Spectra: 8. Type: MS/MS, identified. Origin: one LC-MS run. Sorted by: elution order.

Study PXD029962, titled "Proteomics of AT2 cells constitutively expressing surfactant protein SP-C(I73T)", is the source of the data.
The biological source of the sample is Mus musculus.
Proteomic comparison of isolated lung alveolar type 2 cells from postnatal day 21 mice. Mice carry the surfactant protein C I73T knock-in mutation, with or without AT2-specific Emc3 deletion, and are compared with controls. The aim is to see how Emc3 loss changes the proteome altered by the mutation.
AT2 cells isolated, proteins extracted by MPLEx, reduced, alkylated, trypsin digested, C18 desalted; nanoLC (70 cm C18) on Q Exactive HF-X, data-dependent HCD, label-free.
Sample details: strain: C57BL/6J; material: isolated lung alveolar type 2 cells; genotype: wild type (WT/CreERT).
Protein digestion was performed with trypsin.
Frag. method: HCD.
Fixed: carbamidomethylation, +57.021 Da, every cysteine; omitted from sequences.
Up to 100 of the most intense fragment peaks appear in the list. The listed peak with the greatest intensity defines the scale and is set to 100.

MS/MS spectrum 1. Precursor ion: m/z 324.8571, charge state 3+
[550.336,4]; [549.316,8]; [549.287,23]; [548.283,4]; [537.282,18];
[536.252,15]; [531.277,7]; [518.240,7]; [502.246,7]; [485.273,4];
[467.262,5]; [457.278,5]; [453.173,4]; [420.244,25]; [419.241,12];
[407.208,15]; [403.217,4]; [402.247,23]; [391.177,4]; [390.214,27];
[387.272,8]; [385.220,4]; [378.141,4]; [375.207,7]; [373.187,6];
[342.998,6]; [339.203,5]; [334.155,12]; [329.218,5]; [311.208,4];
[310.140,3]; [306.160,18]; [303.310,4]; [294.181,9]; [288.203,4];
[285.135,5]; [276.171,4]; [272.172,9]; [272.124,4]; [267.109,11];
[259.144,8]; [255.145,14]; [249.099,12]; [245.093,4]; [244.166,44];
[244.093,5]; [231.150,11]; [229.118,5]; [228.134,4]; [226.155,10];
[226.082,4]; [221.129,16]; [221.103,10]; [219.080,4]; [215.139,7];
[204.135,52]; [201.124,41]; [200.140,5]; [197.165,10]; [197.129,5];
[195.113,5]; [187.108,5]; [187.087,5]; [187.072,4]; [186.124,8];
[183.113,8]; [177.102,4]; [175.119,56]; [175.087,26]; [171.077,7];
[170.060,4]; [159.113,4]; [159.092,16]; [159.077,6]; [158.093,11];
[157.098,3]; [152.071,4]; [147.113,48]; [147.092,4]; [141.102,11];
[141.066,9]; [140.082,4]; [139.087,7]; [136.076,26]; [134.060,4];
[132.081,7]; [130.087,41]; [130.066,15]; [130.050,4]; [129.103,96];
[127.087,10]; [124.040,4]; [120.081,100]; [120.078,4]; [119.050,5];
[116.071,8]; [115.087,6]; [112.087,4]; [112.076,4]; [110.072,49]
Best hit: KINELMPK (fairly confident)
Formula: C43H77N11O12S
Species: Mus musculus
Interpreted peaks: 147.113 y(1), 244.166 y(2), 375.207 y(3), 485.273 b(4), 129.103 y(1)-H2O, 130.087 y(1)-NH3, 226.155 y(2)-H2O, 339.203 b(3)-NH3, 467.262 b(4)-H2O, 457.278 a(4)

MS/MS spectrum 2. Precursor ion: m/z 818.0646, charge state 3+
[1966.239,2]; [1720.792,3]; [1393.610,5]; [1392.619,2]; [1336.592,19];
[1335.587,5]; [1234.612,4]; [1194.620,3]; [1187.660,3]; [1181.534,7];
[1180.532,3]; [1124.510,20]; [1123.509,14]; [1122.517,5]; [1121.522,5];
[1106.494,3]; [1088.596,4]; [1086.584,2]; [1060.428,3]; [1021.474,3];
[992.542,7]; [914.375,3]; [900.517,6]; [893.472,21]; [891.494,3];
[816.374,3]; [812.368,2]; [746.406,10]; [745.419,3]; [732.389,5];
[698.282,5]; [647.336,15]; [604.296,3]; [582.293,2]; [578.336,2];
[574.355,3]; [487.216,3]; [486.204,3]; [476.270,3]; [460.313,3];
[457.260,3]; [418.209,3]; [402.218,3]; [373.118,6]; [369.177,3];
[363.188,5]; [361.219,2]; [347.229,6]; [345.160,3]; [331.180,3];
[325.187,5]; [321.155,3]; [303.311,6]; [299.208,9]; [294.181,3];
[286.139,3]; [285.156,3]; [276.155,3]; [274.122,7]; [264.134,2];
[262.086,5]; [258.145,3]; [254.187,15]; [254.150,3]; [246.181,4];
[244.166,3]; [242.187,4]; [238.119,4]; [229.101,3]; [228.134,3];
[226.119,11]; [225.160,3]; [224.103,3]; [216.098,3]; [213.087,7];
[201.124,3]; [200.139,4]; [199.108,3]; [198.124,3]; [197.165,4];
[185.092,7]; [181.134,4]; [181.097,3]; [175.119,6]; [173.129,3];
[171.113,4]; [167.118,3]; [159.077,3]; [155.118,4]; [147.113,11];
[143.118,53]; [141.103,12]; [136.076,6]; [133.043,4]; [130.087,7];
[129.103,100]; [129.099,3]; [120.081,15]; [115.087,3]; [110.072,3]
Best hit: LKENDENCGPTTTVFVGNISEK (confident)
Formula: C103H166N28O39S
Species: Mus musculus
Interpreted peaks: 147.113 y(1), 276.155 y(2), 363.188 y(3), 476.270 y(4), 647.336 y(6), 746.406 y(7), 893.472 y(8), 992.542 y(9), 242.187 b(2), 1060.428 b(9), 129.103 y(1)-H2O, 130.087 y(1)-NH3, 258.145 y(2)-H2O, 225.160 b(2)-NH3, 582.293 b(5)-H2O, 120.081 imm(F), 133.043 imm(C(cam))

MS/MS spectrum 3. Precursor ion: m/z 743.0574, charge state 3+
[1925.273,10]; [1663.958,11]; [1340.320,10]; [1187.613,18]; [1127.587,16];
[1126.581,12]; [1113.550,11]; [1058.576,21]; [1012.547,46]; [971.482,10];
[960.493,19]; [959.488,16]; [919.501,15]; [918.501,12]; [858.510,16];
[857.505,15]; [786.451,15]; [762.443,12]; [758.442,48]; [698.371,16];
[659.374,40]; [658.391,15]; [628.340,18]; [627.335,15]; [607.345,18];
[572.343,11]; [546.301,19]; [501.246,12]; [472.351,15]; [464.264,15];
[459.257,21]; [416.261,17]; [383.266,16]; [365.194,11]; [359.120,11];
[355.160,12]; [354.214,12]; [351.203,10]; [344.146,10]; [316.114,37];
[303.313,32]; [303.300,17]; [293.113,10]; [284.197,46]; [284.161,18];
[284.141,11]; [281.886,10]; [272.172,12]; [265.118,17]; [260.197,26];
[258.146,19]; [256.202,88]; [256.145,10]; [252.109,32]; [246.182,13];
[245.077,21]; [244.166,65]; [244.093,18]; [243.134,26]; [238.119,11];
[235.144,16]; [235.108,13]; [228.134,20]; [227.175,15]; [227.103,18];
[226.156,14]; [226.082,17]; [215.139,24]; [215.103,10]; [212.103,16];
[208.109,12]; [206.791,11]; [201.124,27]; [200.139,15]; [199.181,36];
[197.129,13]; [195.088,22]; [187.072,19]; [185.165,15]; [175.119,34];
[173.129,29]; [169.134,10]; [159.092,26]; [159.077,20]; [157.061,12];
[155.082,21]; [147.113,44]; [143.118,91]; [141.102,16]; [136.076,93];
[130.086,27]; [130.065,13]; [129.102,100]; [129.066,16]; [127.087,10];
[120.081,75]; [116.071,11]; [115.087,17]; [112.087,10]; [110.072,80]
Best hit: GHGIVGPDPGTLNPEQLEQLR (fairly confident)
Formula: C96H155N29O32
Species: Mus musculus
Interpreted peaks: 175.119 y(1), 416.261 y(3), 658.391 y(5), 786.451 y(6), 1012.547 y(8), 1126.581 y(9), 195.088 b(2), 252.109 b(3), 365.194 b(4), 464.264 b(5), 110.072 imm(H), 112.087 imm(R-NH3), 1127.587 y(9) M+1

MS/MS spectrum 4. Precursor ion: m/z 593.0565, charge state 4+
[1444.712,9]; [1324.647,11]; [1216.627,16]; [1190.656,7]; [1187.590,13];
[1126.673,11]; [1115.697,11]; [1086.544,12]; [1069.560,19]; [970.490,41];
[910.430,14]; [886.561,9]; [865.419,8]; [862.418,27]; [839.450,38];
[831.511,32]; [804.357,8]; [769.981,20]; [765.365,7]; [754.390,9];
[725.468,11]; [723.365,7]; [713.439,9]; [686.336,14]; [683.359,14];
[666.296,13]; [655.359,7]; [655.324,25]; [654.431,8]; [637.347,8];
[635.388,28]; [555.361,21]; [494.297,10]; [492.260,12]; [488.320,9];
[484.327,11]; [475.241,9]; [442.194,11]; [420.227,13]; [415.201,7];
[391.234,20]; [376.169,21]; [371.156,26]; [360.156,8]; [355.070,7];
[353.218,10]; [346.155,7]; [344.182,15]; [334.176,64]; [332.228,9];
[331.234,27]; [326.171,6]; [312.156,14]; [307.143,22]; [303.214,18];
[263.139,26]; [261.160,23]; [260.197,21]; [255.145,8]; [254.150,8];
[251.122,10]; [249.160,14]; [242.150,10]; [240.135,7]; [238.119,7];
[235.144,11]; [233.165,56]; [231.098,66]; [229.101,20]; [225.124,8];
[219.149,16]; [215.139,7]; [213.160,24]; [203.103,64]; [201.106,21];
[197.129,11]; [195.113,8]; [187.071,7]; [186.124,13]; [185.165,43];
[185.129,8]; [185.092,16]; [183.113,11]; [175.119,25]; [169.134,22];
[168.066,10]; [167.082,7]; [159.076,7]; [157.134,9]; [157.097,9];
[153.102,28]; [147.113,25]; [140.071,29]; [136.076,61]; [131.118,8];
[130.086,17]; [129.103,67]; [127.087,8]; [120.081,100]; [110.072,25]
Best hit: TELFIAAEGIHTGQFVYCGKK (confident)
Formula: C108H165N27O31S
Interpreted peaks: 147.113 y(1), 332.228 y(3), 492.260 y(4), 655.324 y(5), 754.390 y(6), 1086.544 y(9), 1187.590 y(10), 1324.647 y(11), 231.098 b(2), 344.182 b(3), 129.103 y(1)-H2O, 130.086 y(1)-NH3, 238.119 y(4)-NH3²⁺, 326.171 b(3)-H2O, 203.103 a(2), 346.155 int(CGK), 110.072 imm(H), 120.081 imm(F), 136.076 imm(Y)

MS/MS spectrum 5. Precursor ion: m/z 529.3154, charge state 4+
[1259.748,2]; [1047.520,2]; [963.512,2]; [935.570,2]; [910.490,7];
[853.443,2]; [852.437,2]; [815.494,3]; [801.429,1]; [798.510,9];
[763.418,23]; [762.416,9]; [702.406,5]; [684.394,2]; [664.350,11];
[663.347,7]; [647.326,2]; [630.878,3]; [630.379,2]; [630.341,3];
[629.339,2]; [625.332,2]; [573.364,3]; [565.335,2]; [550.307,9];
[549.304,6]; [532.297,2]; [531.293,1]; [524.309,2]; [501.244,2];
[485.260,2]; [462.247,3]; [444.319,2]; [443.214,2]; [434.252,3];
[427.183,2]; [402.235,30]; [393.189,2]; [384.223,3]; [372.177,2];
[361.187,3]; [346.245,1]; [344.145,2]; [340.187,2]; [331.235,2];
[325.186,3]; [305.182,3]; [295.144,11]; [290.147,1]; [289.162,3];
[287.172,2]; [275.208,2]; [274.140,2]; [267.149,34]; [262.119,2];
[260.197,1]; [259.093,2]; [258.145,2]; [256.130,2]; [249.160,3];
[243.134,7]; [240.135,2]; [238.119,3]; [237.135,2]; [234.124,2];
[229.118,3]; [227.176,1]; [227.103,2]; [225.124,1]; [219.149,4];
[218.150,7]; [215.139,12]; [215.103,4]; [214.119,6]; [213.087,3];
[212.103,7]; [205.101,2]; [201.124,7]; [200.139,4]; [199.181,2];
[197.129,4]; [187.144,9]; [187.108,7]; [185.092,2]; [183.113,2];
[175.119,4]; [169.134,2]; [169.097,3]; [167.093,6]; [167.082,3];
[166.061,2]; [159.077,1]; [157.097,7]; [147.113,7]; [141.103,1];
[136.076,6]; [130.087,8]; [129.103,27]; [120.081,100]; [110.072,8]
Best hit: GVTIASGGVLPNIHPELLAKK (fairly confident)
Formula: C96H164N26O27
Species: Mus musculus
Interpreted peaks: 147.113 y(1), 275.208 y(2), 346.245 y(3), 798.510 y(7), 935.570 y(8), 1259.748 y(11), 630.379 y(11)²⁺, 157.097 b(2), 258.145 b(3), 130.087 y(1)-NH3, 240.135 b(3)-H2O, 625.332 b(8)-H2O, 129.103 a(2), 110.072 imm(H), 630.878 y(11)²⁺ M+1
Another precursor seems to contribute: FFVNFPSAK (2+), giving 218.150 y(2), 295.144 b(2), 305.182 y(3), 402.235 y(4), 549.304 y(5), 663.347 y(6), 762.416 y(7)

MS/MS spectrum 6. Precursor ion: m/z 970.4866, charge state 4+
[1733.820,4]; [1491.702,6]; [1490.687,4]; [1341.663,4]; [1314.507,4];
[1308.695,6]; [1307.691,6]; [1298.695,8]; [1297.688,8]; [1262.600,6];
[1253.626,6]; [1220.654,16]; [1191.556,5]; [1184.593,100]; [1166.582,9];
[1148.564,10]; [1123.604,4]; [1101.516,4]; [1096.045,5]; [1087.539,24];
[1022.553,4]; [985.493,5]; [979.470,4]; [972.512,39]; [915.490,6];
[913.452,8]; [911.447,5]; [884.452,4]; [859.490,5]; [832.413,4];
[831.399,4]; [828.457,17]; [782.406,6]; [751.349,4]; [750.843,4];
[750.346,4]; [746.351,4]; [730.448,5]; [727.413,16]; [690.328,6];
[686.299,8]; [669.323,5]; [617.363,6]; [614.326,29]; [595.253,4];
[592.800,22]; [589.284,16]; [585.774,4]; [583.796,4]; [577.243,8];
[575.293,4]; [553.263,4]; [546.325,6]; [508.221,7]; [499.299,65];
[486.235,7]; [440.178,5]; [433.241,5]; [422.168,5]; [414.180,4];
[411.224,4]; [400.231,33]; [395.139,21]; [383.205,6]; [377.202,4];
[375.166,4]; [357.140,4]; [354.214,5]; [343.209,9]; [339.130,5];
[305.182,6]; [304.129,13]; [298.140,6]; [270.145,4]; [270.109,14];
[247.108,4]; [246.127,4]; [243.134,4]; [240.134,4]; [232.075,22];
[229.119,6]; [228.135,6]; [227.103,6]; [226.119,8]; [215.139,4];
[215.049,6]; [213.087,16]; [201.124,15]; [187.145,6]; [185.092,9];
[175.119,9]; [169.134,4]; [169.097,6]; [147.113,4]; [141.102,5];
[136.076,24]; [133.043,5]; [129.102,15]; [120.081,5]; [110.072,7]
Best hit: ACYLSINPQKDEALETEKVQYTLPDGSTLDVGPAR (confident)
Formula: C168H268N44O59S
Species: Mus musculus
Interpreted peaks: 175.119 y(1), 343.209 y(3), 400.231 y(4), 499.299 y(5), 614.326 y(6), 727.413 y(7), 828.457 y(8), 915.490 y(9), 972.512 y(10), 1087.539 y(11), 1184.593 y(12), 592.800 y(12)²⁺, 1297.688 y(13), 232.075 b(2), 395.139 b(3), 508.221 b(4), 595.253 b(5), 1490.687 b(13), 383.205 y(4)-NH3, 1166.582 y(12)-H2O, 583.796 y(12)-H2O²⁺, 577.243 b(5)-H2O, 690.328 b(6)-H2O, 141.102 int(PA-CO), 169.097 int(PA), 185.092 int(PD-CO), 187.145 int(TL-CO), 201.124 int(LS), 213.087 int(PD), 215.139 int(TL), 226.119 int(PQ), 228.135 int(IN), 243.134 int(LE), 270.109 int(PDG), 354.214 int(PQK), 357.140 int(PDGS), 669.323 int(PQKDEA), 133.043 imm(C(cam)), 136.076 imm(Y), 1298.695 y(13) M+1, 1491.702 b(13) M+1
Another precursor seems to contribute: VEPADRYPQCLCLSPTYELALQTGK (3+), giving 147.113 y(1), 229.119 b(2), 305.182 y(3), 433.241 y(4), 546.325 y(5), 617.363 y(6), 730.448 y(7), 831.399 b(7), 859.490 y(8), 1022.553 y(9), 1123.604 y(10), 1220.654 y(11), 1307.691 y(12)

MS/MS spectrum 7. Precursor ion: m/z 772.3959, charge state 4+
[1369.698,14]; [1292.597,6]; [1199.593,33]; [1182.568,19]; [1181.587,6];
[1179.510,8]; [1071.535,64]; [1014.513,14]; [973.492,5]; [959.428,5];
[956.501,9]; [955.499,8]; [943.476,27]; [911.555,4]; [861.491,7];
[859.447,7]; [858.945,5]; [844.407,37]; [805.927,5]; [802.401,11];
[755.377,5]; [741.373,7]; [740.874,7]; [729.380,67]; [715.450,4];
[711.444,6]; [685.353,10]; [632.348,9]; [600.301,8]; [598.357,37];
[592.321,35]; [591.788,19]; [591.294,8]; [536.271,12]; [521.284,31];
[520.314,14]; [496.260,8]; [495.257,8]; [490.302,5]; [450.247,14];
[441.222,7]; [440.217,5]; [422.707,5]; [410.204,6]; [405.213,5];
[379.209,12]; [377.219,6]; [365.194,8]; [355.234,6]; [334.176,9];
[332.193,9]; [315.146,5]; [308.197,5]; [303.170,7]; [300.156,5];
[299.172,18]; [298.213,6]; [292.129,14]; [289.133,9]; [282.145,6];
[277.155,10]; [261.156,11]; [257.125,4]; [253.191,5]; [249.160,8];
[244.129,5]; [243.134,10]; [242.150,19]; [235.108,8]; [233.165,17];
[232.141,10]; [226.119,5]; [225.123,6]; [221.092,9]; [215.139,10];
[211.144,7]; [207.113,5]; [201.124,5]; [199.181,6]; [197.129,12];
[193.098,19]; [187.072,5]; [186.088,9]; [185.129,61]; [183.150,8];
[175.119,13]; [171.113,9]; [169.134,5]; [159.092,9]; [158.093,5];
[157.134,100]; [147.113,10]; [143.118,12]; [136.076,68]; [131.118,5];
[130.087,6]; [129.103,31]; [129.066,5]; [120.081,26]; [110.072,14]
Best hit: ALLGYADNQCKLELQGIQGAVDHAAAFGR (confident)
Formula: C134H212N40O42S
Species: Mus musculus
Interpreted peaks: 175.119 y(1), 232.141 y(2), 379.209 y(3), 450.247 y(4), 521.284 y(5), 592.321 y(6), 729.380 y(7), 365.194 y(7)²⁺, 844.407 y(8), 422.707 y(8)²⁺, 943.476 y(9), 1014.513 y(10), 1071.535 y(11), 536.271 y(11)²⁺, 1199.593 y(12), 600.301 y(12)²⁺, 1369.698 y(14), 685.353 y(14)²⁺, 805.927 y(16)²⁺, 185.129 b(2), 298.213 b(3), 355.234 b(4), 158.093 y(1)-NH3, 1181.587 y(12)-H2O, 1182.568 y(12)-NH3, 591.294 y(12)-H2O²⁺, 591.788 y(12)-NH3²⁺, 740.874 y(15)-NH3²⁺, 157.134 a(2), 129.066 int(GA), 143.118 int(LG-CO), 171.113 int(LG), 186.088 int(QG), 187.072 int(AD), 193.098 int(GY-CO), 207.113 int(YA-CO), 215.139 int(LE-CO), 221.092 int(GY), 225.123 int(LE-H2O), 235.108 int(YA), 242.150 int(LQ), 243.134 int(LE), 257.125 int(QGA), 289.133 int(CK), 292.129 int(GYA), 299.172 int(LQG), 334.176 int(LGY), 405.213 int(LGYA), 110.072 imm(H), 120.081 imm(F), 136.076 imm(Y), 741.373 y(15)-NH3²⁺ M+1

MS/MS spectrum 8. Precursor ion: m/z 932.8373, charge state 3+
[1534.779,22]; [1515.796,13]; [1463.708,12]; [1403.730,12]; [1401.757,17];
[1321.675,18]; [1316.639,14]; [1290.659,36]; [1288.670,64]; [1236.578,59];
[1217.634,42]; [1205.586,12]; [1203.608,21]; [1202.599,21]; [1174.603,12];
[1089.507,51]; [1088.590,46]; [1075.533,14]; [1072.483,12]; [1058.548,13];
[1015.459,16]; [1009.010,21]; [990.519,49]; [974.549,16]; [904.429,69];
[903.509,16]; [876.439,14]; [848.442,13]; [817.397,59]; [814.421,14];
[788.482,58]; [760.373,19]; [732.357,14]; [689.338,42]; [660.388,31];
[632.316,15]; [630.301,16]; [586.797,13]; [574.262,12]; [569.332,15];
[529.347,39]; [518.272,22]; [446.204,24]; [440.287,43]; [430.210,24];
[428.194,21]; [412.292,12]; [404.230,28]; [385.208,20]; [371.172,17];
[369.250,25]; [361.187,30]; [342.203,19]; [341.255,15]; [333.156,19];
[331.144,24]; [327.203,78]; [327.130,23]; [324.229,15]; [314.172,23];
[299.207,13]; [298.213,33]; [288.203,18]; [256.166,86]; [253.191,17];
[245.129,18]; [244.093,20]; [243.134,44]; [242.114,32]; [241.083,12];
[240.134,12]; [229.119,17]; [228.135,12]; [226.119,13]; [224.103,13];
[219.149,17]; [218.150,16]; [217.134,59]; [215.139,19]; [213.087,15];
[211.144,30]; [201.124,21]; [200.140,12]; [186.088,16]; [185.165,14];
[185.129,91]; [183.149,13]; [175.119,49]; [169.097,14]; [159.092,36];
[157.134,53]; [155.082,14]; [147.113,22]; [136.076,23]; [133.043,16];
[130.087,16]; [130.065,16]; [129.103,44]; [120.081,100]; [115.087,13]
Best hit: IAIAALEVLEEENLAENADKMGAILR (confident)
Formula: C121H206N32O41S
Species: Mus musculus
Interpreted peaks: 175.119 y(1), 288.203 y(2), 529.347 y(5), 660.388 y(6), 788.482 y(7), 903.509 y(8), 974.549 y(9), 1088.590 y(10), 1217.634 y(11), 1288.670 y(12), 1401.757 y(13), 1515.796 y(14), 185.129 b(2), 298.213 b(3), 369.250 b(4), 440.287 b(5), 157.134 a(2), 341.255 a(4), 412.292 a(5), 256.166 int(AIA), 314.172 int(ALE), 327.203 int(AIAA), 342.203 int(LEV), 385.208 int(AALE)
Another precursor seems to contribute: SGPFGQIFRPDNFVFGQSGAGNNWAK (3+), giving 147.113 y(1), 218.150 y(2), 242.114 b(3), 404.230 y(3), 446.204 b(5), 518.272 y(4), 574.262 b(6), 632.316 y(5), 689.338 y(6), 760.373 y(7), 817.397 y(8), 904.429 y(9), 990.519 b(9), 1089.507 y(11), 1202.599 b(11), 1236.578 y(12), 1316.639 b(12), 1463.708 b(13)